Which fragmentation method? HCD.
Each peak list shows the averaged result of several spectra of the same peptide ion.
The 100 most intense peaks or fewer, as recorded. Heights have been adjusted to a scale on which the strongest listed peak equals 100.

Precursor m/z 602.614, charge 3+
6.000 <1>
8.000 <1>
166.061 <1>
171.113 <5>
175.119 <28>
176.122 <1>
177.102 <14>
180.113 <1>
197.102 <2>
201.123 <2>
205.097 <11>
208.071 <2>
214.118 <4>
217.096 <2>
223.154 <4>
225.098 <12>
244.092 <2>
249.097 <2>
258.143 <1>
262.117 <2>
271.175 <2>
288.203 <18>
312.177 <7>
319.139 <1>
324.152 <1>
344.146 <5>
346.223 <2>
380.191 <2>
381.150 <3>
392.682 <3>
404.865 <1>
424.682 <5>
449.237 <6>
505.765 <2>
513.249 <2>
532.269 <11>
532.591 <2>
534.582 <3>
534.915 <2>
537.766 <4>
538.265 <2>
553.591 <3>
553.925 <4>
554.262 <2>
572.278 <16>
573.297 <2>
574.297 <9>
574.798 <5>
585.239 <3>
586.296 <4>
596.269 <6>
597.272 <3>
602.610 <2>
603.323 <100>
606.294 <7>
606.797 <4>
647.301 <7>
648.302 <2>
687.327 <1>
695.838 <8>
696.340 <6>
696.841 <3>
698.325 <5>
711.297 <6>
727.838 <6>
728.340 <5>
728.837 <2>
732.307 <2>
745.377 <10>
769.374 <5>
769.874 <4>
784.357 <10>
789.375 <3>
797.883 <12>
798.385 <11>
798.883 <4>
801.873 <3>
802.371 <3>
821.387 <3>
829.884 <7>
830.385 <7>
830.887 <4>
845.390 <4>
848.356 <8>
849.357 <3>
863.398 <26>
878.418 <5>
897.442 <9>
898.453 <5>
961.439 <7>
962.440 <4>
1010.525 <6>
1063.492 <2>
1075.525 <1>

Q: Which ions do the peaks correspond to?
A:
175.119,y1 +R
312.177,y2 +H
449.237,y3 +H
596.269,y4 +M(ox)
711.297,y5 +D
848.356,y6 +H
424.682,y6 2+
961.439,y7 +L
537.766,y8 2+ +L
606.294,y9 2+ +H
727.838,y11 2+ +NE
534.582,y12 3+ +F
829.884,y13 2+ +G
553.591,y13 3+
205.097,b2 +FG
732.307,b6
845.390,b7 +L
532.269,y4-CH4SO
647.301,y5-CH4SO
784.357,y6-CH4SO
392.682,y6-CH4SO 2+
897.442,y7-CH4SO
1010.525,y8-CH4SO
505.765,y8-CH4SO 2+
574.297,y9-CH4SO 2+
695.838,y11-CH4SO 2+
797.883,y13-CH4SO 2+
177.102,a2
602.610,p 3+
319.139,internal-GFN
380.191,internal-EHL
381.150,internal-NEH
176.122,y1 M+1
534.915,y12 3+ M+1
538.265,y8 2+ M+1
553.925,y13 3+ M+1
554.262,y13 3+ M+2
574.798,y9-CH4SO 2+ M+1
597.272,y4 M+1
606.797,y9 2+ M+1
648.302,y5-CH4SO M+1
696.340,y11-CH4SO 2+ M+1
696.841,y11-CH4SO 2+ M+2
728.340,y11 2+ M+1
728.837,y11 2+ M+2
798.385,y13-CH4SO 2+ M+1
798.883,y13-CH4SO 2+ M+2
830.385,y13 2+ M+1
830.887,y13 2+ M+2
849.357,y6 M+1
898.453,y7-CH4SO M+1
962.440,y7 M+1

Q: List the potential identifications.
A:
1. FGFNEHLLHDM(ox)HHR	0.99